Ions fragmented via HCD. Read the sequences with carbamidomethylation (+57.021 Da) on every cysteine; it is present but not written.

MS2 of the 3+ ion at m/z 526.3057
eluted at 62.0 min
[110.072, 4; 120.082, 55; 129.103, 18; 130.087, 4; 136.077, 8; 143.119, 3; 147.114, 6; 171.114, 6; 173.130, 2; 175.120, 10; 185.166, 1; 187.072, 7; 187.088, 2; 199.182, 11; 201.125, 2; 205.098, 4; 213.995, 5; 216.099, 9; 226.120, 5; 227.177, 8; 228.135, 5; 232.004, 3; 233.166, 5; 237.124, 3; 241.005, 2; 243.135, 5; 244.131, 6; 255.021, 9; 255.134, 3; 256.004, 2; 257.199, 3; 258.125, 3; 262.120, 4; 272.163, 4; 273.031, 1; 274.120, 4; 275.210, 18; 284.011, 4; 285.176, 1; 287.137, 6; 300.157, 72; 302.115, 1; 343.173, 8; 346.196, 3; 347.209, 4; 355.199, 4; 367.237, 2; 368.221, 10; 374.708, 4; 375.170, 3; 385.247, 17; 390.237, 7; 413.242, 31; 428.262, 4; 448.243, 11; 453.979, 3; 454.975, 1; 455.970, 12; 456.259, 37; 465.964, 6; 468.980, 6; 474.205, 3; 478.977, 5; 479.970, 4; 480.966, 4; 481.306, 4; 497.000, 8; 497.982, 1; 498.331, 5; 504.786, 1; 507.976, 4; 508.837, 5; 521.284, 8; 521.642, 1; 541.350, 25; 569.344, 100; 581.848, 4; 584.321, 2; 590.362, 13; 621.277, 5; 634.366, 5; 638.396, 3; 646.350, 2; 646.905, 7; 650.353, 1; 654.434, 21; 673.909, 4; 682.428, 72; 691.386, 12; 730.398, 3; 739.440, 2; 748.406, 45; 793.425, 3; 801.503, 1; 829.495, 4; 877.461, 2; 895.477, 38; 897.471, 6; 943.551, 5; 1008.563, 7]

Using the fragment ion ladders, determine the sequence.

A precursor at m/z 526.3057 with charge 3+ means a neutral mass of 1575.895 Da.

y-ion series, C-terminus onward, starting at 19.018 (water plus a proton):
y1 147.114: +128.096 = K
y2 275.210: +128.096 = K
y3 390.237: +115.027 = D
y4 521.284: +131.047 = M
y5 634.366: +113.082 = L/I
y6 691.386: +57.020 = G
y7 748.406: +57.020 = G
y8 895.477: +147.071 = F
y9 1008.563: +113.086 = L/I
Subtracting the last y ion from MH+: 568.34 = residues not identified by this step

Series: b; read from: N-terminus; start: a proton (1.007):
b? 343.173: +342.166 = a mass that would fit R + W
b? 456.259: +113.086 = L/I
b? 569.344: +113.085 = L/I
b? 682.428: +113.084 = L/I
b? 829.495: +147.067 = F
b? 943.551: +114.056 = a gap consistent with N, or G + G

The steps fix [342.166]LLLFGGLMDKK, where a mass stands for residues that they leave open. Mass does not tell L from I, so L stands for either.

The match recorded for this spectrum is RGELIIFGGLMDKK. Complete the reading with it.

342.166 Da is RGE, whose residues add up to 342.165.
The whole peptide comes to 1575.881 Da, against 1575.895 measured.

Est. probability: 99%
Assignments: {"147.114": "y1", "275.210": "y2", "390.237": "y3", "521.284": "y4", "634.366": "y5", "691.386": "y6", "346.196": "y6(2+)", "748.406": "y7", "374.708": "y7(2+)", "895.477": "y8", "448.243": "y8(2+)", "1008.563": "y9", "504.786": "y9(2+)", "343.173": "b3", "456.259": "b4", "569.344": "b5", "285.176": "b5(2+)", "682.428": "b6", "829.495": "b7", "943.551": "b9", "129.103": "y1-18", "130.087": "y1-17", "257.199": "y2-18", "730.398": "y7-18", "877.461": "y8-18", "428.262": "a4", "541.350": "a5", "654.434": "a6", "801.503": "a7", "143.119": "int. GL-28", "171.114": "int. GL", "187.072": "int. GE", "199.182": "int. LI-28", "205.098": "int. FG", "227.177": "int. LI", "228.135": "int. GGL", "243.135": "int. EL", "244.131": "int. DK", "262.120": "int. FGG", "300.157": "int. GEL", "375.170": "int. MDK", "413.242": "int. GELI", "120.082": "Imm-F"}